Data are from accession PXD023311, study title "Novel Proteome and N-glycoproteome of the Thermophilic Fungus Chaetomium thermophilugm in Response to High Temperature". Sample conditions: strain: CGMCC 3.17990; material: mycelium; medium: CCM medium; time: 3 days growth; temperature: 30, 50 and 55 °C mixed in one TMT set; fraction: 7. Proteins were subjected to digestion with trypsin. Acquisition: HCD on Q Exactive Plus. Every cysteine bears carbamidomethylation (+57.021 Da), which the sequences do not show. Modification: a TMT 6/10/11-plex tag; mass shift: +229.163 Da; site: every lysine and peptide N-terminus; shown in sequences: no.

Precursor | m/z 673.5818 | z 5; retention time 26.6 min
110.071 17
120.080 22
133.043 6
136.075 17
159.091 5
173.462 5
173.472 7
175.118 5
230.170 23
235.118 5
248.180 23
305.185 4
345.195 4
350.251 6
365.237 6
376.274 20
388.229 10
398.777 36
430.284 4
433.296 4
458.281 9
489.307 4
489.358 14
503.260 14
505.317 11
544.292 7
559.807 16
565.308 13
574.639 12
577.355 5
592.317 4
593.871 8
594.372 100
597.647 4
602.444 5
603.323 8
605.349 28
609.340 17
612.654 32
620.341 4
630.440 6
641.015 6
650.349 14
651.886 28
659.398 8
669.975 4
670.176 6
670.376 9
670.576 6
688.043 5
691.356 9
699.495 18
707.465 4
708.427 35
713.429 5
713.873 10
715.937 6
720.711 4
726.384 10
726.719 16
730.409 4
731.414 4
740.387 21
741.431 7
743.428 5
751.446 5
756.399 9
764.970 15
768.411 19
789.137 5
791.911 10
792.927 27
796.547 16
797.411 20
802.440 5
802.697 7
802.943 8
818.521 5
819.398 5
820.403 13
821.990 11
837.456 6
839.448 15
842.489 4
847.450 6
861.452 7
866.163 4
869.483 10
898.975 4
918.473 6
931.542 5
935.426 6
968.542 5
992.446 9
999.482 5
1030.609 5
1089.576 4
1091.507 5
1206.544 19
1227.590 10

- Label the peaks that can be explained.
  110.071: immonium H
120.080: immonium F
133.043: immonium C(cam)
136.075: immonium Y
230.170: tag ion
345.195: b(1)
376.274: y(1)
430.284: a(2)
458.281: b(2)
489.307: y(4)²⁺
505.317: y(2)
574.639: b(10)³⁺
577.355: a(3)
594.372: y(6)²⁺
603.323: y(3)-NH3
605.349: b(3)
612.654: b(11)³⁺
620.341: y(3)
650.349: b(12)³⁺
651.886: y(7)²⁺
669.975: parent-H2O⁵⁺
670.176: parent-NH3⁵⁺
670.376: parent-NH3⁵⁺ iso1
670.576: parent-NH3⁵⁺ iso2
688.043: b(13)³⁺
708.427: y(8)²⁺
726.384: b(14)³⁺
726.719: b(14)³⁺ iso1
751.446: y(13)³⁺
764.970: y(9)²⁺
768.411: b(4)
789.137: y(14)³⁺
792.927: b(9)²⁺
821.990: y(10)²⁺
839.448: b(5)
842.489: y(15)³⁺
861.452: b(10)²⁺
866.163: y(16)³⁺
918.473: b(11)²⁺
999.482: b(6)
1227.590: b(8)

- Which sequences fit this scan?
  DLFYACLDKHNIIDPIKDEK, high

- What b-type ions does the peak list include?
  b1, b2, b3, b4, b5, b6, b8, b9, b10, b11, b12, b13 and b14.